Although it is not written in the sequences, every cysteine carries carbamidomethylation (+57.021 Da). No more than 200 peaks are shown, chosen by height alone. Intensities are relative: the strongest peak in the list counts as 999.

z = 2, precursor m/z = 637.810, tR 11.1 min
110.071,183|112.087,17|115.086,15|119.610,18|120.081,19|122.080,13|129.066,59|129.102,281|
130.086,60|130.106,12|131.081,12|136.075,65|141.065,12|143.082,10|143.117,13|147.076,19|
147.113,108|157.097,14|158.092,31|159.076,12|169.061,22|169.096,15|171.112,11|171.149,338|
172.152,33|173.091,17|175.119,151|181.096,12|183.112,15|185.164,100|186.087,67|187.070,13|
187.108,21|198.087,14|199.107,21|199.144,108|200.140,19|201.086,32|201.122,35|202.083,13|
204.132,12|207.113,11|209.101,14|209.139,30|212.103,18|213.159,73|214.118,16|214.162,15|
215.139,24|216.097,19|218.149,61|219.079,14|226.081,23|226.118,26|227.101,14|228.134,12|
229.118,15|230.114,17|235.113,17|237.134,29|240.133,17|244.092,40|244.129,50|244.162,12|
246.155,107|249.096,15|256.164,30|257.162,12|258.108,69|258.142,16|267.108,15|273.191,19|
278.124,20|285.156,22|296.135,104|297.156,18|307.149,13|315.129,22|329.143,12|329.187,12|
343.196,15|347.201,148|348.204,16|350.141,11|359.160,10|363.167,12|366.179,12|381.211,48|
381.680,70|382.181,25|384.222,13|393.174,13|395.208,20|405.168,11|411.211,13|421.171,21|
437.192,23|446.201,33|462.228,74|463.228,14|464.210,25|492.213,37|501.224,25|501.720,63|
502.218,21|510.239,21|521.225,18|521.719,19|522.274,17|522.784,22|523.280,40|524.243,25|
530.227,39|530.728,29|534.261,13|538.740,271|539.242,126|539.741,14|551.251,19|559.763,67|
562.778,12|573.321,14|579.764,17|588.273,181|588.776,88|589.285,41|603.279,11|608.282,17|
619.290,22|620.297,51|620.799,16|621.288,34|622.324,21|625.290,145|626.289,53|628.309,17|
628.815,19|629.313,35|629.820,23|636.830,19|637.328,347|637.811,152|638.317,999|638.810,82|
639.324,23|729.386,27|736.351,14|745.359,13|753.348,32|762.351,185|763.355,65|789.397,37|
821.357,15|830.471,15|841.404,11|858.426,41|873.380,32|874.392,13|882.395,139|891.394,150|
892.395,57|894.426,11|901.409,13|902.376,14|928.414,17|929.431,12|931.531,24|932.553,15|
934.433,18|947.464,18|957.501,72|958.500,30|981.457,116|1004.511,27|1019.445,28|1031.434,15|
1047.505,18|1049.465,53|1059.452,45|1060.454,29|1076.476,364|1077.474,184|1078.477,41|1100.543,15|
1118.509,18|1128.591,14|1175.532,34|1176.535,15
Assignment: VVGQEHYDTAR
Assignment confidence: 99%
Alternative assignments: -
Modified residues: none
Molecular formula: C54H83N17O19
Theoretical neutral mass: 1273.6051 Da
Intensity explained: 49%
Backbone bonds with an ion: 10 of 10
Measured neutral mass: 1273.605 Da
Peptide ends: one end was not made by the enzyme
Interpreted peaks: y1 at 175.119 | y2 at 246.155 | y3 at 347.201 | y4 at 462.228 | y5 at 625.290 | y6 at 762.351 | y6++ at 381.680 | y7 at 891.394 | y7++ at 446.201 | y8 at 1019.445 | y9 at 1076.476 | y9++ at 538.740 | y10 at 1175.532 | y10++ at 588.273 | b2 at 199.144 | b3 at 256.164 | b4 at 384.222 | b8 at 928.414 | y1-NH3 at 158.092 | y3-H2O at 329.187 | y7-H2O at 873.380 | y7-H2O++ at 437.192 | y8-H2O++ at 501.224 | y8-NH3++ at 501.720 | y9-NH3 at 1059.452 | y9-NH3++ at 530.227 | y10-NH3++ at 579.764 | a2 at 171.149 | precursor++ at 637.811 | internal VG-CO at 129.102 | internal VG at 157.097 | internal TA at 173.091 | internal GQ at 186.087 | internal QE-CO at 230.114 | internal EH-H2O at 249.096 | internal QE at 258.108 | internal EH at 267.108 | internal VGQ at 285.156 | internal GQE at 315.129 | imm(H) at 110.071 | imm(R-NH3) at 112.087 | imm(Y) at 136.075 | internal VG-CO isotope at 130.106 | a2 isotope at 172.152 | y3 isotope at 348.204 | y6++ isotope at 382.181 | y4 isotope at 463.228 | y8-NH3++ isotope at 502.218 | y9-NH3++ isotope at 530.728 | y9++ isotope at 539.242 | y9++ 2nd isotope at 539.741 | y10++ isotope at 588.776 | y5 isotope at 626.289 | y6 isotope at 763.355 | y7 isotope at 892.395 | y9-NH3 isotope at 1060.454 | y9 isotope at 1077.474 | y9 2nd isotope at 1078.477 | y10 isotope at 1176.535

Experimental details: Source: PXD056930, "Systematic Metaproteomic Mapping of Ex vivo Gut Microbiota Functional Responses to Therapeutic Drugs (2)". Recorded for this sample: organism: human gut metagenome; material: feces (ex vivo cultured gut microbiota). The digest was prepared with trypsin. Setup: Orbitrap Exploris 480, HCD.